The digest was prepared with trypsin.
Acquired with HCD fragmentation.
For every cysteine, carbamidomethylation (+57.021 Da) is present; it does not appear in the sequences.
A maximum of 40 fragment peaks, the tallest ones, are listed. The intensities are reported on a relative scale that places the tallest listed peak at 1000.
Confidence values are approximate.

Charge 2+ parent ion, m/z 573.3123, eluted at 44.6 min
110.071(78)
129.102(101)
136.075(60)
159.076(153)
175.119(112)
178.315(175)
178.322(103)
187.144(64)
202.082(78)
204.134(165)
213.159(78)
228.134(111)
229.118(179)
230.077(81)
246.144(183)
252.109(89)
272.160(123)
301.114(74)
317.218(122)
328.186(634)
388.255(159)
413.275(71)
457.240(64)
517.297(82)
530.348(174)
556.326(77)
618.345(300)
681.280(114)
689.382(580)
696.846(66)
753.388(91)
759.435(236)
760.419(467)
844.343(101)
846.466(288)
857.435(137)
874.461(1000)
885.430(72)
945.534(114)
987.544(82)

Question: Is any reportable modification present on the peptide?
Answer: The answer is no.

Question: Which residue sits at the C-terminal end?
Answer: K, that is, lysine.

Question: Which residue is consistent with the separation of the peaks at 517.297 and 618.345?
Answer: Subtraction gives 101.048, which matches the residue mass of threonine (T) (101.048).

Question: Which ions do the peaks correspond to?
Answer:
204.134,y2
317.218,y3
388.255,y4
517.297,y5
618.345,y6
689.382,y7
760.419,y8
874.461,y9
987.544,y10
159.076,b2
272.160,b3
457.240,b5
129.102,y1-H2O
857.435,y9-NH3
228.134,int. IN

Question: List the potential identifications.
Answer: TGINAATEALGK - 99%

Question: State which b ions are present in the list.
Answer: b2, b3 and b5.

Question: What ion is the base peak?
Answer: The ion y9 accounts for m/z 874.461: the last 9 residues (NAATEALGK), charge 1+.

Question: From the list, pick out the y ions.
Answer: y2, y3, y4, y5, y6, y7, y8, y9 and y10.

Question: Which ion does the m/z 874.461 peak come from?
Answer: At m/z 874.461: y9, corresponding to the last 9 residues (NAATEALGK), charge 1+.